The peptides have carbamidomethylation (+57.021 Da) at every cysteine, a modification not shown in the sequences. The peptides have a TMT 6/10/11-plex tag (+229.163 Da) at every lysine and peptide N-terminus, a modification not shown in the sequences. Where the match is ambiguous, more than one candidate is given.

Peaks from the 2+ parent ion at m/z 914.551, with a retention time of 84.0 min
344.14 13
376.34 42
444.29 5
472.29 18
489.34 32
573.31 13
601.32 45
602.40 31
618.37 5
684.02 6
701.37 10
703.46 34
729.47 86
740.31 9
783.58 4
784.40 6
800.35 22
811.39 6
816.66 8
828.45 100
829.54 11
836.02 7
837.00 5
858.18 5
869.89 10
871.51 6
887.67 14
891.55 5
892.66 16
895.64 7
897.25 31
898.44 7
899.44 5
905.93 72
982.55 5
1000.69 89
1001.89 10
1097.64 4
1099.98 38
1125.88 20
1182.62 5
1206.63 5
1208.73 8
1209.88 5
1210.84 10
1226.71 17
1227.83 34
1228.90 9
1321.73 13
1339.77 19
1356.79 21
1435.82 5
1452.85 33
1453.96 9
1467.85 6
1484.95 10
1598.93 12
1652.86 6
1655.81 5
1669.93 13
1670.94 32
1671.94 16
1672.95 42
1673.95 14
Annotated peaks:
376.34: y1 +K
489.34: y2 +L
703.46: y4 +TL
816.66: y5 +L
1000.69: y7 +SP
1099.98: y8 +V
1227.83: y9 +Q
1356.79: y10 +E
1484.95: y11 +Q
344.14: b1 +N
472.29: b2 +Q
601.32: b3 +E
729.47: b4 +Q
828.45: b5 +V
1226.71: b9
1339.77: b10 +L
1452.85: b11 +L
895.64: y6-H2O
982.55: y7-H2O
1210.84: y9-NH3
1467.85: y11-NH3
811.39: b5-NH3
1208.73: b9-H2O
1321.73: b10-H2O
1435.82: b11-NH3
444.29: a2
573.31: a3
701.37: a4
800.35: a5
1097.64: a8
905.93: precursor-H2O++
829.54: b5 isotope
1228.90: y9 isotope
1453.96: b11 isotope
Top candidate: NQEQVSPLTLLK (99%)
Intensity explained: 71%
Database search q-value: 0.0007
Source protein: Alpha-2-antiplasmin (SERPINF2, P08697)
Residues: 40-51
Taxon: Homo sapiens
Termini: one end was not made by the enzyme
Stretches of unproven order: S6-P7

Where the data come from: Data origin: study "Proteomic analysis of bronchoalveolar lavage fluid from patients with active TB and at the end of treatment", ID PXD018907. Sample source (organism): Homo sapiens. Recorded for this sample: material: bronchoalveolar lavage fluid supernatant; mixed groups: active TB pretreatment and end of treatment in one TMT set; extract: albumin and IgG depleted, C18 StageTip fractionated peptides; fraction: fraction 7. Digestion enzyme: trypsin. Mass spectrometer Orbitrap Fusion Lumos, fragmentation CID. MS2 resolution: low (0.5 m/z tolerance).